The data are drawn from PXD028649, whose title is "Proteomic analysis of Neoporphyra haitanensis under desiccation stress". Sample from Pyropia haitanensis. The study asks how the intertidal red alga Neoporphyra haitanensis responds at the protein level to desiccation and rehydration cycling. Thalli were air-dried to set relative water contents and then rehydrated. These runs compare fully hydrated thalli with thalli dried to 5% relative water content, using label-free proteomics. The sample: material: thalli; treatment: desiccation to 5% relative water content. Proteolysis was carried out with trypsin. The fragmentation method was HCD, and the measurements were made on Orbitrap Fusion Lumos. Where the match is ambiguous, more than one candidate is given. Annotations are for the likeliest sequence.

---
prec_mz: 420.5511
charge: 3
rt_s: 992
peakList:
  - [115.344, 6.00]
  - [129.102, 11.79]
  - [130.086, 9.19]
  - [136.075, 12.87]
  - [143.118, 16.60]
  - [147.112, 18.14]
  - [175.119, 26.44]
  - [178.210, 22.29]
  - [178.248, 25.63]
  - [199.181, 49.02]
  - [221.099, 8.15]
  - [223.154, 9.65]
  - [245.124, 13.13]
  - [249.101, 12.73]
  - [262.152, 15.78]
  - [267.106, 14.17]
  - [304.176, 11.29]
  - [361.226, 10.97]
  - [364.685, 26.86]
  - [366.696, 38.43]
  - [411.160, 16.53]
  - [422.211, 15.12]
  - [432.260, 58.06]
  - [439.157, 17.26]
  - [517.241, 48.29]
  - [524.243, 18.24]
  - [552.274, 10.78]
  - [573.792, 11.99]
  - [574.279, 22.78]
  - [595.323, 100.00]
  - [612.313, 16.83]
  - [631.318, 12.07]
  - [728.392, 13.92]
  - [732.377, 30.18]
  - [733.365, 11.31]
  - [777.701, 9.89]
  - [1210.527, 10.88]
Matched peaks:
ion	m/z
y1+ +R	175.119
y2+ +S	262.152
y3+ +V	361.226
y4+ +A	432.260
y5+ +Y	595.323
y6+ +H	732.377
y6++	366.696
y9++ +GDE	517.241
y10++ +L	573.792
y2-NH3+	245.124
y7-H2O++	422.211
a2+	199.181
int(GDEH)	439.157
Y immonium	136.075
Call: ILGDEHYAVSR [99%]
Modifications: none; Calculated mass: 1258.6306 Da; Precursor error: +0.7 ppm; Backbone bonds with an ion: 8 of 10; Measured neutral mass: 1258.631 Da; Specificity: one end was not made by the enzyme; Order not fixed by the main ion series: G3-E5